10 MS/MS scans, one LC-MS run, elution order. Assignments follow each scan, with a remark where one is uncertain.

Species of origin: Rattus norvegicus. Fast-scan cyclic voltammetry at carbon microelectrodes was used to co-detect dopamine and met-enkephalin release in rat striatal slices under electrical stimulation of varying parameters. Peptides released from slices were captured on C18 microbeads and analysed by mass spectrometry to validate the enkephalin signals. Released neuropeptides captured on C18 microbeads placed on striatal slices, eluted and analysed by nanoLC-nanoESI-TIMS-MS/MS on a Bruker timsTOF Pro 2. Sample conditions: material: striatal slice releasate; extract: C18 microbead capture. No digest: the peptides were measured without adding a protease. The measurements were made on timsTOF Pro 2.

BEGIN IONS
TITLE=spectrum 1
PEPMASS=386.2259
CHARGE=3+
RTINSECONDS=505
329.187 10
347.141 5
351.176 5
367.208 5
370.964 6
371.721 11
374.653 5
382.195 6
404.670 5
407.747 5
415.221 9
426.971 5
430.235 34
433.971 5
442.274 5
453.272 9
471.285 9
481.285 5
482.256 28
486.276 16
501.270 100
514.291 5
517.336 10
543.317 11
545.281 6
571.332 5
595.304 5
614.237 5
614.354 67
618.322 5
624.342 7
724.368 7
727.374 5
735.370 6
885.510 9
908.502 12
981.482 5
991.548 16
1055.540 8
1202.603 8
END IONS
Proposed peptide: GKTGAKIATPRG
Probability: 98%
Modifications: none
Intensity explained: 55%
Cleavages seen: 6 of 11
Ions assigned:
- y3+, 329.19
- y4+, 430.24
- y5+, 501.27
- y6+, 614.35
- y7++, 371.72
- y10++, 486.28
- b5+, 415.22
- b6+, 543.32
- b10-NH3+, 908.50

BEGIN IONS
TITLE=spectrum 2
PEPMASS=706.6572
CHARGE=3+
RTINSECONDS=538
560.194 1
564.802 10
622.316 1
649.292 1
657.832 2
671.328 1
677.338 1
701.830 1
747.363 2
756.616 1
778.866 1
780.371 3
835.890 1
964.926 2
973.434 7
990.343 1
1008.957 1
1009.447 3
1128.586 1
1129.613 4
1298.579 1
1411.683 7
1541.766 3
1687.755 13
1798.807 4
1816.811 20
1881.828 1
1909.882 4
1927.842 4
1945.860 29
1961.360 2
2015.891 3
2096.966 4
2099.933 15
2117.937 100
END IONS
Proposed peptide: TAEEEDEADPKRQKTENGA
Probability: 90%
Modifications: none
Intensity explained: 79%
Cleavages seen: 8 of 18
Ions assigned:
- y7+, 747.36
- y10+, 1128.59
- y10++, 564.80
- y11++, 622.32
- y12++, 657.83
- y15+, 1687.76
- y16+, 1816.81
- y17+, 1945.86
- y17++, 973.43
- y17+++, 649.29
- y18++, 1008.96
- b9+, 990.34
- y15-NH3++, 835.89
- y16-H2O+, 1798.81
- y17-H2O+, 1927.84
- y17-NH3++, 964.93
- parent+, 2117.94
- y18++ iso1, 1009.45

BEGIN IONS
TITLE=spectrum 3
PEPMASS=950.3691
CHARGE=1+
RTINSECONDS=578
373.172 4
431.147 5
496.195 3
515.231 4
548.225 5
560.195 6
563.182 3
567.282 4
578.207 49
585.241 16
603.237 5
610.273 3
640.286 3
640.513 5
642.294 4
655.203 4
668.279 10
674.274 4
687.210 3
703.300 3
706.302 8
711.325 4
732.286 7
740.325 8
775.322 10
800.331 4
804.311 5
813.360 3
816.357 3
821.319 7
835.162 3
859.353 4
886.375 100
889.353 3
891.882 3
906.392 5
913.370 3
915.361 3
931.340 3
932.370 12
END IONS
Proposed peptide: [Acetyl]-SDKPDM[Oxidation]AE
Probability: 95%
Modifications: acetylation on the N-terminus and oxidation on M6
Intensity explained: 67%
Cleavages seen: 5 of 7
Ions assigned:
- y5+, 578.21
- y6+, 706.30
- y7+, 821.32
- b3+, 373.17
- b5+, 585.24
- b6+, 732.29
- y5-H2O+, 560.20
- y6-CH4SO+, 642.29
- y7-NH3+, 804.31
- b6-CH4SO+, 668.28
- parent-CH4SO+, 886.38
- parent-H2O+, 932.37

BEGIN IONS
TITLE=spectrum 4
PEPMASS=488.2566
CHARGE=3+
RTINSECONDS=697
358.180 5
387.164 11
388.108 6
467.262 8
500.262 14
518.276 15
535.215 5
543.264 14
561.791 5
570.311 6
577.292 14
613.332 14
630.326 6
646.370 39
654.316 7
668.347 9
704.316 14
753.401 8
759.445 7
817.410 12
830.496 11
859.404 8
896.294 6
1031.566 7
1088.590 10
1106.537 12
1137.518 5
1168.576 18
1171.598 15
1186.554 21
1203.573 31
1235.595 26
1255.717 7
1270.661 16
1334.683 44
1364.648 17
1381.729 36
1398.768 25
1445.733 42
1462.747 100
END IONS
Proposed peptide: KVEEM[Oxidation]AIKEEIK
Probability: 98%
Modifications: oxidation on M5
Intensity explained: 58%
Cleavages seen: 8 of 11
Ions assigned:
- y4+, 518.28
- y5+, 646.37
- y6+, 759.45
- y7+, 830.50
- y9+, 1106.54
- y10+, 1235.60
- y11+, 1334.68
- b6+, 704.32
- b7+, 817.41
- b10+, 1203.57
- y4-H2O+, 500.26
- y9-H2O+, 1088.59
- y10-CH4SO+, 1171.60
- y11-CH4SO+, 1270.66
- b7-CH4SO+, 753.40
- b10-NH3+, 1186.55
- parent+, 1462.75

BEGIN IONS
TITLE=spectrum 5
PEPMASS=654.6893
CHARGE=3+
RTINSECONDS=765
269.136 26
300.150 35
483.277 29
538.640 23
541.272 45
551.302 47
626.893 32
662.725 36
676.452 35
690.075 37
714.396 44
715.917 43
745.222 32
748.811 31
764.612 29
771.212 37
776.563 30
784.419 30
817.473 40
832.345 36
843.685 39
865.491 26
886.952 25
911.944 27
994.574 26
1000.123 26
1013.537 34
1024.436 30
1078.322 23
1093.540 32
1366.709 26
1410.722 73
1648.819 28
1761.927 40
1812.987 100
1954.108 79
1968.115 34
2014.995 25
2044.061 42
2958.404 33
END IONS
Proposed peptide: unassigned

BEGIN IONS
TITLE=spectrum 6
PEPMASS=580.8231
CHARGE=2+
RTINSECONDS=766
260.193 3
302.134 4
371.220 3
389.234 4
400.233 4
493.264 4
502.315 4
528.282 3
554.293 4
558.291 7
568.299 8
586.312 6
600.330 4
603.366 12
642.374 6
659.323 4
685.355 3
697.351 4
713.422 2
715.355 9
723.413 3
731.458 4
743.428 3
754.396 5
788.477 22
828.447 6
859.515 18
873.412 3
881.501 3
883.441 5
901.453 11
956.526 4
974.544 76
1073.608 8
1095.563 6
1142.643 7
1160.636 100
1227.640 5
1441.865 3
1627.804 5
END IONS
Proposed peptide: SVDAGKTIELK
Probability: 99%
Modifications: none
Intensity explained: 75%
Cleavages seen: 9 of 10
Ions assigned:
- y2+, 260.19
- y3+, 389.23
- y4+, 502.32
- y5+, 603.37
- y6+, 731.46
- y7+, 788.48
- y8+, 859.52
- y9+, 974.54
- y10+, 1073.61
- b3+, 302.13
- b6+, 558.29
- b7+, 659.32
- b9+, 901.45
- y3-H2O+, 371.22
- y9-H2O+, 956.53
- b8-H2O+, 754.40
- b9-H2O+, 883.44
- parent+, 1160.64

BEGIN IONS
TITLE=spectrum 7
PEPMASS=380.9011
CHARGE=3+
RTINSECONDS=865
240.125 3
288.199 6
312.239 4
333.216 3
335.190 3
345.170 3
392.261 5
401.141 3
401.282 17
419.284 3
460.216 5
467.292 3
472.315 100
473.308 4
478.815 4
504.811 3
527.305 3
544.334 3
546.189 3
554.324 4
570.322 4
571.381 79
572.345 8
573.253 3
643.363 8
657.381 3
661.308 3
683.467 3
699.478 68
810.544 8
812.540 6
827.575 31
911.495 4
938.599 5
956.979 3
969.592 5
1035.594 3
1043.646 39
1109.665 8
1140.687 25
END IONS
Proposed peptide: PSEKKVAIIR
Probability: 99%
Modifications: none
Intensity explained: 79%
Cleavages seen: 8 of 9
Ions assigned:
- y2+, 288.20
- y3+, 401.28
- y4+, 472.32
- y5+, 571.38
- y6+, 699.48
- y7+, 827.58
- y8++, 478.82
- y9+, 1043.65
- b5+, 570.32
- b6++, 335.19
- y7-NH3+, 810.54
- y8-H2O+, 938.60
- parent+, 1140.69
- int SEK, 345.17

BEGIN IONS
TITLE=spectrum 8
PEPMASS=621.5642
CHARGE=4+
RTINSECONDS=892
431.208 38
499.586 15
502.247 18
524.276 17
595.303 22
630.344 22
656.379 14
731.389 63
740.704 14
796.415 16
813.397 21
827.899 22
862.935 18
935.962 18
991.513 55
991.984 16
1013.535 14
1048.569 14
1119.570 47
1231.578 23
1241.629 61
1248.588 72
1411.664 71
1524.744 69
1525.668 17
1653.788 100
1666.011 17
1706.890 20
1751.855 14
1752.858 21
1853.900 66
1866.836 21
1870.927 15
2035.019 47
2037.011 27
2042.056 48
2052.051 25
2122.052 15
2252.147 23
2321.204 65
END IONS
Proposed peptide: PGTPTRTRHDEYLEVTKAPSLD
Probability: 90%
Modifications: none
Intensity explained: 50%
Cleavages seen: 9 of 21
Ions assigned:
- y4+, 431.21
- y5+, 502.25
- y6+, 630.34
- y7+, 731.39
- b10+, 1119.57
- b11+, 1248.59
- b12+, 1411.66
- b13+, 1524.74
- b14+, 1653.79
- b15+, 1752.86
- b16+, 1853.90
- b11-NH3+, 1231.58
- b18-H2O+, 2035.02

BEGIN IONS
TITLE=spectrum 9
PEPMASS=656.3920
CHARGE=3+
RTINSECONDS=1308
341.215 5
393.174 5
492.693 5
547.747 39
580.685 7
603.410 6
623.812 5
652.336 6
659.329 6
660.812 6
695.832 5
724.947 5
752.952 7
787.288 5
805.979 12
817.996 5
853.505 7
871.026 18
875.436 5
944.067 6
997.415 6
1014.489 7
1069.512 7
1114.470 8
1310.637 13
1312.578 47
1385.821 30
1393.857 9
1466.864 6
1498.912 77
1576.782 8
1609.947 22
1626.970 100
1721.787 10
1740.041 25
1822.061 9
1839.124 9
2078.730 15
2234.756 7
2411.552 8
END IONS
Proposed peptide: GAVLQIEALQEVLKKLKS
Probability: 40%
Ions assigned:
- y5+, 603.41
- y12+, 1385.82
- y13+, 1498.91
- y14+, 1626.97
- y15+, 1740.04
- y15+++, 580.69
- y16+, 1839.12
- b4+, 341.22
- y14-NH3+, 1609.95
- y16-NH3+, 1822.06

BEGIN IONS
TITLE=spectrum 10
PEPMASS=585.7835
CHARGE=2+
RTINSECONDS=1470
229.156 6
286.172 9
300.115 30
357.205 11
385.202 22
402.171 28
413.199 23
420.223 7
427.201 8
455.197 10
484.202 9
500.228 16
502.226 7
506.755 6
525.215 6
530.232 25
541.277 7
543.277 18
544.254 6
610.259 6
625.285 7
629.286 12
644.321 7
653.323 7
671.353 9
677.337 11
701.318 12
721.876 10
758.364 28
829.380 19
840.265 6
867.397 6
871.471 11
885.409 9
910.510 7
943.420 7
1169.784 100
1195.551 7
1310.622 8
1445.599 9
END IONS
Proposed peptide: [Acetyl]-AADISQWAGPL
Probability: 98%
Modifications: acetylation on the N-terminus
Intensity explained: 42%
Cleavages seen: 7 of 10
Ions assigned:
- y2+, 229.16
- y3+, 286.17
- y4+, 357.21
- y5+, 543.28
- y6+, 671.35
- y7+, 758.36
- y8+, 871.47
- b3+, 300.12
- b4+, 413.20
- b5+, 500.23
- b8+, 885.41
- b6-H2O+, 610.26
- b8-H2O+, 867.40
- a4+, 385.20
- int SQW, 402.17